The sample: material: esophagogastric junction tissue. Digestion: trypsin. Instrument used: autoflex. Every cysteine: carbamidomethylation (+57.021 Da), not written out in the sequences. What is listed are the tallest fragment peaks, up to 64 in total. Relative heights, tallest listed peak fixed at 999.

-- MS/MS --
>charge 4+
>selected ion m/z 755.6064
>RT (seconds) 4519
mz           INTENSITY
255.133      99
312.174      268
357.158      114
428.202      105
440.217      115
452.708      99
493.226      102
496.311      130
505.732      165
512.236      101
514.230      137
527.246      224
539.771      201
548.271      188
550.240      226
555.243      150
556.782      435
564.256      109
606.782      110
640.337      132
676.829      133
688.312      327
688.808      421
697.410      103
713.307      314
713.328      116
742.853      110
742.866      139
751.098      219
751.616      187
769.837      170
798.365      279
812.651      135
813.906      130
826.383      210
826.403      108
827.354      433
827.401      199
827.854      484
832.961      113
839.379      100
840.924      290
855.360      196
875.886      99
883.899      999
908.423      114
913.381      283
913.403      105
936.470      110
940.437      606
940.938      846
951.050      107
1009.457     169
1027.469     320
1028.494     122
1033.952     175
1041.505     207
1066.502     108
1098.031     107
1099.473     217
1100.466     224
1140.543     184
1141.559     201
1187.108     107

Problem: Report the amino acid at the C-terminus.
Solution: Arginine, R.

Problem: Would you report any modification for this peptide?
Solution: Yes. To be listed: deamidation on N5.

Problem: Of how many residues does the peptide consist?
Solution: 25 residues.

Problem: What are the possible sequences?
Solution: GEKPN[Deamidated]GEINSILLDYYLWDYAHDHR - 95%

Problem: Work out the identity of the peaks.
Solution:
312.174,y2
357.158,b7 2+
440.217,internal YYL
505.732,b10-NH3 2+
512.236,internal PN[Deamidated]GEI
514.230,b10 2+
527.246,b5
550.240,y8 2+
555.243,internal LDYY
564.256,y4
606.782,y9 2+
688.312,y10 2+
688.808,y10 2+ isotope
713.307,b7
751.098,p-H2O 4+
769.837,y11 2+
798.365,y6
813.906,b15-H2O 2+
826.403,b8
827.354,y12 2+
827.854,y12 2+ isotope
883.899,y13 2+
913.381,y7
940.437,b9
1009.457,b10-H2O
1027.469,b10
1099.473,y8
1140.543,b11

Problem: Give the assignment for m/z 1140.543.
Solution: The ion observed at m/z 1140.543 is b11. It represents the first 11 residues (GEKPNGEINSI), charge 1+.